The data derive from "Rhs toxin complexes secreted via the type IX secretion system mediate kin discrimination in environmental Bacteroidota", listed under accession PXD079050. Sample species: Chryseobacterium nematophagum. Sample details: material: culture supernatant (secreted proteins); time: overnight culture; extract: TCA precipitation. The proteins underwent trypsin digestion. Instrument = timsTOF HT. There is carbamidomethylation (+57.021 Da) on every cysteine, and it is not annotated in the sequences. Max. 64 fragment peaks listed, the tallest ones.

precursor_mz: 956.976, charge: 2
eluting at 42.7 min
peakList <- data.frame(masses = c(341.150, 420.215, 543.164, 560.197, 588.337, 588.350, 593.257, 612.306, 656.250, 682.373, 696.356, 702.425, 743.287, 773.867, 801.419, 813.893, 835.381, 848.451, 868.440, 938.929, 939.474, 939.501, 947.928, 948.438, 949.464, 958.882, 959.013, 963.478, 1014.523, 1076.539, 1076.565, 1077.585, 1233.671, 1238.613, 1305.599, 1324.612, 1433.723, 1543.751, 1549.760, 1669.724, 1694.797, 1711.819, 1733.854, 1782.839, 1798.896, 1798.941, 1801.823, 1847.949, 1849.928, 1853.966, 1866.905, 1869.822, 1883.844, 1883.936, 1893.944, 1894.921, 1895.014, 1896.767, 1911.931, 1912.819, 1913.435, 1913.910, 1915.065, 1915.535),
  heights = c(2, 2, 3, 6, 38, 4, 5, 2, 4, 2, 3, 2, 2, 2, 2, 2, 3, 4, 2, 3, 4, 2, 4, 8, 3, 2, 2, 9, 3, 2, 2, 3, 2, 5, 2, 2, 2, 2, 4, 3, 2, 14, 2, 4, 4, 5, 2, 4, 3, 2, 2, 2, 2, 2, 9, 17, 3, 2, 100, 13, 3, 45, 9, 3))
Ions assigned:
588.34 → y6
848.45 → y8
963.48 → y9
1076.57 → y10
1433.72 → y14
1711.82 → y16
593.26 → b5
949.46 → b9
1324.61 → b12
1694.80 → y16-NH3
1911.93 → prec
Possible sequences:
* ISYN[Deamidated]NSGVLDM[Oxidation]IPGSTVK picked at isotope +1 (0.50)
* ISYNN[Deamidated]SGVLDM[Oxidation]IPGSTVK picked at isotope +1 (0.15)
* another sequence or form (0.35)